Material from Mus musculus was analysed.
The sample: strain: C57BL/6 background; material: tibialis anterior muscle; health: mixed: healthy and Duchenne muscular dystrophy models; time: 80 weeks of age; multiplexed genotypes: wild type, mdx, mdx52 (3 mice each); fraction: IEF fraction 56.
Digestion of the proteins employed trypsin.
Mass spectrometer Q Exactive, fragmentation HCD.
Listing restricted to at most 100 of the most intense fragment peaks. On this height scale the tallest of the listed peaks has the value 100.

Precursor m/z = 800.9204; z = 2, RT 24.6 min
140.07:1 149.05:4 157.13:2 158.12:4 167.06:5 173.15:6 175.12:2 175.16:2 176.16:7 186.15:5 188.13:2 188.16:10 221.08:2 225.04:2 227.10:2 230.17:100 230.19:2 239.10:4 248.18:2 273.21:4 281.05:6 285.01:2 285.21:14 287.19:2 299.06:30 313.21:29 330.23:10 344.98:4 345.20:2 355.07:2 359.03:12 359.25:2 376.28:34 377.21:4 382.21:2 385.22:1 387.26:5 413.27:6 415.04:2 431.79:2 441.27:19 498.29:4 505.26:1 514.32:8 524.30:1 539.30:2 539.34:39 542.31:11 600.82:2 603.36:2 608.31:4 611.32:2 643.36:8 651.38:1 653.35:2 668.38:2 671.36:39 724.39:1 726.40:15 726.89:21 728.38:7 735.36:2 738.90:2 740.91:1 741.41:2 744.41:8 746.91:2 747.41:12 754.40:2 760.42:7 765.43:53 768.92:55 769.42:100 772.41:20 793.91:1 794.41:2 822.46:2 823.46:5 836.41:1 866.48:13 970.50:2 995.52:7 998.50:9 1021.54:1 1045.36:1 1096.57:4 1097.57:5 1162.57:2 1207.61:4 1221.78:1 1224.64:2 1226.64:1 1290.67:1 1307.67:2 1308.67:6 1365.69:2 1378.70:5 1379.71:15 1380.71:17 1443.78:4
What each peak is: y1 376.28, y2 539.34, y3 668.38, y4 765.43, y5 866.48, y6 995.52, y7 1096.57, y8 1224.64, b1 377.21, b2 505.26, b4 735.36, b5 836.41, y1-NH3 359.25, y8-NH3 1207.61, b2-CH4SO 441.27, b3-CH4SO 542.31, b4-CH4SO 671.36, b5-CH4SO 772.41, b7-CH4SO 998.50, precursor-CH4SO 2+ 768.92, intact tag 230.17, precursor-CH4SO 2+ 13C 769.42, y7 13C 1097.57
Proposed peptides: {"[+229.1629]-M[+15.9949]QTETPEYK[+229.1629]": "99%"}
Modifications: a TMT 6/10/11-plex tag on the N-terminus, oxidation on M1 and a TMT 6/10/11-plex tag on K9
Theoretical neutral mass: 1599.8220 Da
Error: +2.6 ppm
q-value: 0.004
Observed mass: 1599.826 Da
Order taken from the database: none